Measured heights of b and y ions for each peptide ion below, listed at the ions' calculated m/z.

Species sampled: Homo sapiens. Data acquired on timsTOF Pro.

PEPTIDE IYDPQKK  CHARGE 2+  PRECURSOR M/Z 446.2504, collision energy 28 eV
275.2078 53 y2
403.2664 30 y3
500.3191 79 y4
615.3461 81 y5
617.2930 70 b5
778.4094 100 y6

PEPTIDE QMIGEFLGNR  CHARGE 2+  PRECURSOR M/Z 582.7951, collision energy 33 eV
459.2674 86 y4
606.3358 87 y5
706.3229 100 b6
735.3784 81 y6
792.3999 74 y7
876.4284 66 b8
905.4839 43 y8

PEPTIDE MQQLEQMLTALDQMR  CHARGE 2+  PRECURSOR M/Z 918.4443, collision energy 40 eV
260.1064 87 b2
434.2180 61 y3
501.2490 69 b4
549.2449 95 y4
630.2916 57 b5
662.3290 100 y5
733.3661 49 y6
758.3502 55 b6
834.4138 89 y7
889.3906 43 b7
947.4979 69 y8
1002.4747 73 b8
1078.5383 22 y9
1103.5223 50 b9
1206.5969 46 y10
1287.6436 19 b11
1335.6395 46 y11
1448.7236 73 y12
1576.7822 38 y13

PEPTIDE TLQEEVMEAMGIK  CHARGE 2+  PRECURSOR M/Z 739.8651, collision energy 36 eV
343.1976 48 b3
448.2588 23 y4
472.2402 39 b4
519.2960 30 y5
648.3385 23 y6
700.3512 100 b6
779.3790 47 y7
878.4474 50 y8
1007.4900 30 y9
1136.5326 42 y10
1264.5912 25 y11

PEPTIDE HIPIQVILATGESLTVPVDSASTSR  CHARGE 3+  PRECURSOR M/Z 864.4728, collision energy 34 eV
251.1503 100 b2
457.7947 64 b8++
460.2276 70 y9++
521.2678 44 y5
608.2998 44 y6
688.4141 67 b6
723.3268 52 y7
724.8650 70 y14++
736.9272 73 b14++
787.4510 68 b15++
801.4981 65 b7
822.3952 58 y8
914.5822 30 b8
919.4479 85 y9
985.6193 35 b9
1018.5164 36 y10
1119.5641 21 y11
1143.6885 6 b11
1505.7441 55 y15

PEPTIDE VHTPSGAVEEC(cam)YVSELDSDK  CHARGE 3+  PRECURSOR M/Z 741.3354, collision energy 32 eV
338.1823 88 b3
349.1718 55 y3
435.2350 51 b4
464.1987 47 y4
504.2433 53 b10++
528.2482 72 y9++
577.2828 30 y5
579.2885 45 b6
584.2586 75 b11++
608.2635 79 y10++
650.3256 68 b7
665.7903 73 b12++
706.3254 64 y6
749.3940 61 b8
793.3574 40 y7
823.3618 80 b15++
878.4366 50 b9
892.4258 37 y8
993.4359 42 y18++
1007.4792 62 b10
1055.4891 100 y9
1167.5099 52 b11
1215.5198 32 y10
1330.5732 7 b12
1344.5624 32 y11
1429.6416 38 b13